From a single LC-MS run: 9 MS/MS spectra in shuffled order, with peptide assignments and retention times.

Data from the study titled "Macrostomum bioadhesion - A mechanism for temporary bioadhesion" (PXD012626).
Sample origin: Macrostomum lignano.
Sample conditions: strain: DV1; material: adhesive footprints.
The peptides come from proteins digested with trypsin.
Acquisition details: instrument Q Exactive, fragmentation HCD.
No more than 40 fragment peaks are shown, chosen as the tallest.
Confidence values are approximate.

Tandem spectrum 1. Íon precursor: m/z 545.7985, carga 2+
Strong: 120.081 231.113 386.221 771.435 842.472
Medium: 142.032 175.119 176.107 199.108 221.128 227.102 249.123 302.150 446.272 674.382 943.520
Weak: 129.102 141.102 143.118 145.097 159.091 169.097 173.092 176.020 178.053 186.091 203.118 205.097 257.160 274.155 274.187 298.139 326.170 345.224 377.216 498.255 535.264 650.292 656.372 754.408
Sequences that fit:
#1 FTAPEVTAVR - 99%
Identified fragments:
175.12,y1+ +R
274.19,y2+ +V
345.22,y3+ +A
446.27,y4+ +T
674.38,y6+ +EV
771.44,y7+ +P
386.22,y7++
842.47,y8+ +A
943.52,y9+ +T
249.12,b2+ +FT
257.16,y2-NH3+
656.37,y6-H2O+
754.41,y7-NH3+
377.22,y7-H2O++
231.11,b2-H2O+
302.15,b3-H2O+
221.13,a2+
141.10,AP-CO internal
145.10,TA-CO internal
169.10,AP internal
173.09,TA internal
199.11,PE-CO internal
227.10,PE internal
298.14,APE internal
326.17,PEV internal
498.26,PEVTA internal
120.08,immonium F
Recorded at 30.5 min

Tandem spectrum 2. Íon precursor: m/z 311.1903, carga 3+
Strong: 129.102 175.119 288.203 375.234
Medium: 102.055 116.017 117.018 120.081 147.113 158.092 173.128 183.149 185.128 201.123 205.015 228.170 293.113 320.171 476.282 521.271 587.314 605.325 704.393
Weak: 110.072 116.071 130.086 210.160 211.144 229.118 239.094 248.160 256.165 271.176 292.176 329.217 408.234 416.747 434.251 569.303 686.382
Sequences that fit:
#1 VKVETSLR - 99%
Identified fragments:
175.12,y1+ +R
288.20,y2+ +L
375.23,y3+ +S
476.28,y4+ +T
605.33,y5+ +E
704.39,y6+ +V
416.75,y7++ +K
228.17,b2+ +VK
158.09,y1-NH3+
271.18,y2-NH3+
587.31,y5-H2O+
686.38,y6-H2O+
408.23,y7-NH3++
210.16,b2-H2O+
211.14,b2-NH3+
173.13,SL-CO internal
201.12,SL internal
229.12,VE internal
102.06,immonium E
Recorded at 21.1 min

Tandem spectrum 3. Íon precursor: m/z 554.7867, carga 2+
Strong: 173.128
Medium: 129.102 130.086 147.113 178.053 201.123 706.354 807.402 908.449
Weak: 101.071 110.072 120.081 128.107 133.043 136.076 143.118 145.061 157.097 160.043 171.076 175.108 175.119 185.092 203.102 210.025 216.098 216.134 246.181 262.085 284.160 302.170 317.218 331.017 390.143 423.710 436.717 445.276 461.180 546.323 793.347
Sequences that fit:
#1 SLTTC[+57.0215]TQAVK - 99%
Identified fragments:
147.11,y1+ +K
246.18,y2+ +V
317.22,y3+ +A
445.28,y4+ +Q
546.32,y5+ +T
706.35,y6+ +C[+57.0215]
807.40,y7+ +T
908.45,y8+ +T
201.12,b2+ +SL
302.17,b3+ +T
129.10,y1-H2O+
130.09,y1-NH3+
284.16,b3-H2O+
173.13,a2+
175.11,TT-CO internal
185.09,TT-H2O internal
203.10,TT internal
262.09,TC[+57.0215] internal
390.14,C[+57.0215]TQ internal
461.18,C[+57.0215]TQA internal
101.07,immonium Q
133.04,immonium C(cam)
Recorded at 21.5 min

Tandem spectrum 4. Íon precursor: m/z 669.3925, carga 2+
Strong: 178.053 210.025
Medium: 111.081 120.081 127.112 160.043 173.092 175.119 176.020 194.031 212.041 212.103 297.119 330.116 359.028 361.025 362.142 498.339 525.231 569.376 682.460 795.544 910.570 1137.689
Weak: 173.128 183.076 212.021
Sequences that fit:
#1 EAGGLDLLAPLLR - 99%
Identified fragments:
175.12,y1+ +R
498.34,y4+ +PLL
569.38,y5+ +A
682.46,y6+ +L
795.54,y7+ +L
910.57,y8+ +D
1137.69,y11+ +GGL
183.08,b2-H2O+
297.12,b4-H2O+
525.23,b6-H2O+
173.09,a2+
Recorded at 49.2 min

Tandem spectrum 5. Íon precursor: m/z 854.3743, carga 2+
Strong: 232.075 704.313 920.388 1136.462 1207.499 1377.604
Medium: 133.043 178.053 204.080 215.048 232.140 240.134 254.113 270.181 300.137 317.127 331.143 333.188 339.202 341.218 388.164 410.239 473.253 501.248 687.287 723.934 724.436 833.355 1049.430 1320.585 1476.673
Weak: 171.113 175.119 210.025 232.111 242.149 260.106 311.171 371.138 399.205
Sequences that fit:
#1 AC[+57.0215]VGLASESEPC[+57.0215]NTGR - 99%
Identified fragments:
175.12,y1+ +R
232.14,y2+ +G
333.19,y3+ +T
704.31,y6+ +PC[+57.0215]N
833.36,y7+ +E
920.39,y8+ +S
1049.43,y9+ +E
1136.46,y10+ +S
1207.50,y11+ +A
1320.59,y12+ +L
1377.60,y13+ +G
1476.67,y14+ +V
232.08,b2+ +AC[+57.0215]
331.14,b3+ +V
388.16,b4+ +G
501.25,b5+ +L
687.29,y6-NH3+
204.08,a2+
473.25,a5+
171.11,GL internal
232.11,C[+57.0215]V-CO internal
242.15,GLA internal
260.11,C[+57.0215]V internal
270.18,VGL internal
317.13,C[+57.0215]VG internal
341.22,VGLA internal
133.04,immonium C(cam)
Recorded at 25.2 min

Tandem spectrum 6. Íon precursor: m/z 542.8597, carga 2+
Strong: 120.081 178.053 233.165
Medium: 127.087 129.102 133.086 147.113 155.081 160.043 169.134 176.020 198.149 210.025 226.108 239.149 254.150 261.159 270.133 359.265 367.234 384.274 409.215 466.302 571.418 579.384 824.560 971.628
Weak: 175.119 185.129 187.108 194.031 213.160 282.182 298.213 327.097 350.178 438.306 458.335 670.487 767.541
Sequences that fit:
#1 LFGPVLVLVK - 99%
Identified fragments:
147.11,y1+ +K
359.27,y3+ +LV
458.34,y4+ +V
571.42,y5+ +L
670.49,y6+ +V
767.54,y7+ +P
384.27,y7++
824.56,y8+ +G
971.63,y9+ +F
261.16,b2+ +LF
129.10,y1-H2O+
233.17,a2+
127.09,GP-CO internal
155.08,GP internal
213.16,VL internal
254.15,GPV internal
367.23,GPVL internal
120.08,immonium F
Recorded at 45.5 min

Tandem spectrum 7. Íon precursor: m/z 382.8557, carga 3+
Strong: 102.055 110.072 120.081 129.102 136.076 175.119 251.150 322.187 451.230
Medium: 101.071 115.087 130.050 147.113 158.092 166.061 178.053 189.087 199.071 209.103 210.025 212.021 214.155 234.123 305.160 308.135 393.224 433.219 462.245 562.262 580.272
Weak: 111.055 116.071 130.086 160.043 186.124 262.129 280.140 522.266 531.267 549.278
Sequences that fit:
#1 IHAASSEEFR - 99%
Identified fragments:
175.12,y1+ +R
451.23,y3+ +EF
580.27,y4+ +E
251.15,b2+ +IH
322.19,b3+ +A
393.22,b4+ +A
158.09,y1-NH3+
305.16,y2-NH3+
433.22,y3-H2O+
562.26,y4-H2O+
462.25,b5-H2O+
549.28,b6-H2O+
209.10,HA internal
280.14,HAA internal
102.06,immonium E
110.07,immonium H
120.08,immonium F
Recorded at 20.9 min

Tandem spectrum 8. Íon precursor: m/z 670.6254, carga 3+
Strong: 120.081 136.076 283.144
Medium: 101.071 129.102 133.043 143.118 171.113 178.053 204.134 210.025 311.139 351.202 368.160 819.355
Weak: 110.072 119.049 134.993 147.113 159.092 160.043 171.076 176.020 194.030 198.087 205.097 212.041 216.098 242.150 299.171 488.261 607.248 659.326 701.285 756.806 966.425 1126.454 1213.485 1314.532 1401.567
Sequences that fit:
#1 YFGLQSTSC[+57.0215]FC[+57.0215]GNHFGK - 99%
Identified fragments:
147.11,y1+ +K
204.13,y2+ +G
351.20,y3+ +F
488.26,y4+ +H
659.33,y6+ +GN
819.36,y7+ +C[+57.0215]
966.43,y8+ +F
1126.45,y9+ +C[+57.0215]
1213.49,y10+ +S
607.25,y10++
1314.53,y11+ +T
1401.57,y12+ +S
701.29,y12++
311.14,b2+ +YF
368.16,b3+ +G
129.10,y1-H2O+
756.81,y13-NH3++
283.14,a2+
143.12,GL-CO internal
171.11,GL internal
198.09,QS-H2O internal
205.10,FG internal
216.10,QS internal
242.15,LQ internal
299.17,GLQ internal
101.07,immonium Q
110.07,immonium H
120.08,immonium F
133.04,immonium C(cam)
136.08,immonium Y
Recorded at 36.1 min

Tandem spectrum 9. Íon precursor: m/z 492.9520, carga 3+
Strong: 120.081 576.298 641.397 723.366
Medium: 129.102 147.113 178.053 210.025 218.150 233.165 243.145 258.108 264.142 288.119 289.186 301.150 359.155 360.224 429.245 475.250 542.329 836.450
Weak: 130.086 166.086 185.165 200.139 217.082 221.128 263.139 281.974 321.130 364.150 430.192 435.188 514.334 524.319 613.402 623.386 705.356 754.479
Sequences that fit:
#1 KNSVLVLFTDAAAK - 99%
Identified fragments:
147.11,y1+ +K
218.15,y2+ +A
289.19,y3+ +A
360.22,y4+ +A
475.25,y5+ +D
576.30,y6+ +T
723.37,y7+ +F
836.45,y8+ +L
243.15,b2+ +KN
429.25,b4+ +SV
542.33,b5+ +L
641.40,b6+ +V
754.48,b7+ +L
129.10,y1-H2O+
130.09,y1-NH3+
200.14,y2-H2O+
705.36,y7-H2O+
524.32,b5-H2O+
623.39,b6-H2O+
514.33,a5+
613.40,a6+
217.08,TD internal
258.11,DAA internal
288.12,TDA internal
301.15,NSV internal
359.16,TDAA internal
364.15,FTD internal
435.19,FTDA internal
120.08,immonium F
Recorded at 39.2 min